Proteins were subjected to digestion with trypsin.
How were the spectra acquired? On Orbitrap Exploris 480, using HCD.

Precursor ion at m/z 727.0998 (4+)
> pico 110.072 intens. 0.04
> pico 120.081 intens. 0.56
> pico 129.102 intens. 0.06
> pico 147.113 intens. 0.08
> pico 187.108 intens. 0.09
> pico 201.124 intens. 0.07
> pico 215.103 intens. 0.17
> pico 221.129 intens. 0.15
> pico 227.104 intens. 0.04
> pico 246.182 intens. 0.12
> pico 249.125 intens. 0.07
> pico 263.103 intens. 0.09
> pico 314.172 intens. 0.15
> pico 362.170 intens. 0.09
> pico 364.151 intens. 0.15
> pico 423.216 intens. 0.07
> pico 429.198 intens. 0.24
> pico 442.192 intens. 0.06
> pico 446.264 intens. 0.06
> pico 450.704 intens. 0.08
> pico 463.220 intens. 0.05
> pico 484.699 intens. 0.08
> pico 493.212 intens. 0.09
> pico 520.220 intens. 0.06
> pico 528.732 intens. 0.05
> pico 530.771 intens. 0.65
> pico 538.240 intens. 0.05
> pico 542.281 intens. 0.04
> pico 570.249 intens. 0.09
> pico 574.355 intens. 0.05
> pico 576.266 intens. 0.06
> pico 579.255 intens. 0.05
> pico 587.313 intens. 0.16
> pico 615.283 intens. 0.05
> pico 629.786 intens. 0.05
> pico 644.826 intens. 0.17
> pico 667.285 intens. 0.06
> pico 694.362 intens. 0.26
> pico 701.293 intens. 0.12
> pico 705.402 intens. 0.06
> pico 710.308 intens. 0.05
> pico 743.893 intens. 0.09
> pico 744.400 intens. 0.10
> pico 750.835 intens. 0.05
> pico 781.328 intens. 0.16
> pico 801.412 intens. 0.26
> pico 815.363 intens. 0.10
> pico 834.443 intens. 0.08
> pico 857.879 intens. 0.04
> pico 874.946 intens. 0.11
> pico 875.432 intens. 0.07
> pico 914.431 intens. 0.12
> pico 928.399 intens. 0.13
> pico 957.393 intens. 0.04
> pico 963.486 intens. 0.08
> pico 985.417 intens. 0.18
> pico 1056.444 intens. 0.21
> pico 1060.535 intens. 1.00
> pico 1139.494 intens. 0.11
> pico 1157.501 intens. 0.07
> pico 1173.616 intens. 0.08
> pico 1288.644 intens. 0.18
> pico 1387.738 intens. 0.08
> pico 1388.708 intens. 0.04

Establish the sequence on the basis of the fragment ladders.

A neutral mass of 2904.370 Da follows from the precursor at m/z 727.0998 with charge 4+.

We read the y series from the C-terminus, starting from water plus a proton (19.018):
y1 147.113: +128.095 = K
y2 246.182: +99.069 = V
y4 446.264: +200.082 = maybe A + E; order not shown
y5 574.355: +128.091 = K
y6 705.402: +131.047 = M
y7 834.443: +129.041 = E
y8 963.486: +129.043 = E
y9 1060.535: +97.049 = P
y10 1173.616: +113.081 = L/I
y11 1288.644: +115.028 = D
The gap from the last y ion to the whole peptide (MH+) is 1616.73, which corresponds to a gap (residues unknown)

Reading the b ions from the N-terminus, with a proton (1.007) as the start:
b(n) 423.216: +422.209 = a gap (residues unknown)
b(n) 538.240: +115.024 = D
b(n) 667.285: +129.045 = E
b(n) 781.328: +114.043 = N
b(n) 928.399: +147.071 = F
b(n) 985.417: +57.018 = G
b(n) 1056.444: +71.027 = A
b(n) 1157.501: +101.057 = T

From b 1157.501, y 1288.644 and the neutral mass: 460.24 = a gap (residues unknown)

Reading, N- to C-terminus: [422.209 Da]DENFGAT[460.24 Da]DLPEEMK[200.082 Da]VK (unresolved stretches are given as masses). L stands for leucine or isoleucine, which have the same mass.

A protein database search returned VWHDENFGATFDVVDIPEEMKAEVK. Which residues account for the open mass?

422.209 Da is VWH, whose residues add up to 422.207.
460.24 Da is FDVV, whose residues add up to 460.232.
200.082 Da is AE, whose residues add up to 200.080.
Total: 2904.364 Da calculated, 2904.370 Da from the precursor.

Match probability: 99%
Fragment annotation:
110.072: H immonium
120.081: F immonium
129.102: y1-18
147.113: y1
187.108: int DV-28
215.103: int DV
221.129: int TF-28
227.104: int PE
246.182: y2
249.125: int TF
263.103: int FD
314.172: int DVV
362.170: int FDV
364.151: int TFD
423.216: b3
429.198: int DVVD
446.264: y4
463.220: int TFDV
484.699: b8-17^2+
493.212: b8^2+
520.220: b9-17^2+
528.732: b9^2+
530.771: y9^2+
538.240: b4
570.249: b10-18^2+
574.355: y5
579.255: b10^2+
587.313: y10^2+
615.283: int PEEMK
644.826: y11^2+
667.285: b5
694.362: y12^2+
701.293: b12-18^2+
705.402: y6
710.308: b12^2+
743.893: y13^2+
744.400: y13^2+ 13C
750.835: b13-18^2+
781.328: b6
801.412: y14^2+
834.443: y7
857.879: b15-18^2+
874.946: y15^2+
914.431: b16-18^2+
928.399: b7
963.486: y8
985.417: b8
1056.444: b9
1060.535: y9
1139.494: b10-18
1157.501: b10
1173.616: y10
1288.644: y11
1387.738: y12